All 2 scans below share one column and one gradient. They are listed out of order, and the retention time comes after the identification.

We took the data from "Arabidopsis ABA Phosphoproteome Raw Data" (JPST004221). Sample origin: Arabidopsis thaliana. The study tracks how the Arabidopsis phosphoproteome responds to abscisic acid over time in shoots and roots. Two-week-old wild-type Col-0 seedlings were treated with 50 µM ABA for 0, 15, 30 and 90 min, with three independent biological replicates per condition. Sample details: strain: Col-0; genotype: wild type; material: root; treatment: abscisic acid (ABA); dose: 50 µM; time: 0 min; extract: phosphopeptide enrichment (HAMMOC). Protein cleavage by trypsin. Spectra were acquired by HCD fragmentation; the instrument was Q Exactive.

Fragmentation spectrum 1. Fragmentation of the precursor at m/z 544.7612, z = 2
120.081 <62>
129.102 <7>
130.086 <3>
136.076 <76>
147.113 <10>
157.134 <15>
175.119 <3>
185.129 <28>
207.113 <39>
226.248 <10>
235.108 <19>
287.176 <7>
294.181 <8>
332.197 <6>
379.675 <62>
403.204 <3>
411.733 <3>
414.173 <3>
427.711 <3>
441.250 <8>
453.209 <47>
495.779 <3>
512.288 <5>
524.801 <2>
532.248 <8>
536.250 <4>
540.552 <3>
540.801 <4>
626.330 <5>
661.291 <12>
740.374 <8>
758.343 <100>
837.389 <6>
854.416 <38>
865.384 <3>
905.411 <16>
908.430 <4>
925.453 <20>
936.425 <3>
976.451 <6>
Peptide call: YANNNAFFK
Reliability: very strong
Peak assignments:
120.081 <62> Imm-F
129.102 <7> y1-H2O
130.086 <3> y1-NH3
136.076 <76> Imm-Y
147.113 <10> y1
157.134 <15> ?
175.119 <3> ?
185.129 <28> ?
207.113 <39> a2
226.248 <10> ?
235.108 <19> b2
287.176 <7> ?
294.181 <8> y2
332.197 <6> ?
379.675 <62> ?
403.204 <3> ?
411.733 <3> ?
414.173 <3> int ANNN
427.711 <3> y7 2+
441.250 <8> y3
453.209 <47> ?
495.779 <3> ?
512.288 <5> y4
524.801 <2> ?
532.248 <8> ?
536.250 <4> precursor-NH3 2+
540.552 <3> ?
540.801 <4> ?
626.330 <5> y5
661.291 <12> ?
740.374 <8> y6
758.343 <100> ?
837.389 <6> y7-NH3
854.416 <38> y7
865.384 <3> ?
905.411 <16> ?
908.430 <4> y8-NH3
925.453 <20> y8
936.425 <3> ?
976.451 <6> ?
RT (min): 44.0

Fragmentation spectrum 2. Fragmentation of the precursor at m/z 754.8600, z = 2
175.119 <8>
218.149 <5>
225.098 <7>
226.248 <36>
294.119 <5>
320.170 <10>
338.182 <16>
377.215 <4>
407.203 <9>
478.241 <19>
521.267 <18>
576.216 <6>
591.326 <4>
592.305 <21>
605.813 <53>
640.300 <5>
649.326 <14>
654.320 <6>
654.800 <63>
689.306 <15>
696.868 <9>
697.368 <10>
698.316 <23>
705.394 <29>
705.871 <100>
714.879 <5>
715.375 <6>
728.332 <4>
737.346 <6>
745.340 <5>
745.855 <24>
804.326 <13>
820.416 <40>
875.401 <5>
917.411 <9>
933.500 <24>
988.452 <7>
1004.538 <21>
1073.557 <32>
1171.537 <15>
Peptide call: LSHS(ph)ALDLAGSTTR
Reliability: very strong
Peak assignments:
175.119 <8> y1
218.149 <5> ?
225.098 <7> int SH
226.248 <36> ?
294.119 <5> ?
320.170 <10> b3-H2O
338.182 <16> b3
377.215 <4> y3
407.203 <9> b4-H3PO4
478.241 <19> b5-H3PO4
521.267 <18> y5
576.216 <6> b5
591.326 <4> b6-H3PO4
592.305 <21> y6
605.813 <53> y12-H3PO4 2+
640.300 <5> ?
649.326 <14> y13-H3PO4 2+
654.320 <6> ?
654.800 <63> y12 2+
689.306 <15> b6
696.868 <9> ?
697.368 <10> ?
698.316 <23> y13 2+
705.394 <29> y7
705.871 <100> precursor-H3PO4 2+
714.879 <5> ?
715.375 <6> ?
728.332 <4> ?
737.346 <6> ?
745.340 <5> ?
745.855 <24> precursor-H2O 2+
804.326 <13> b7
820.416 <40> y8
875.401 <5> ?
917.411 <9> b8
933.500 <24> y9
988.452 <7> b9
1004.538 <21> y10
1073.557 <32> y11-H3PO4
1171.537 <15> y11
RT (min): 52.9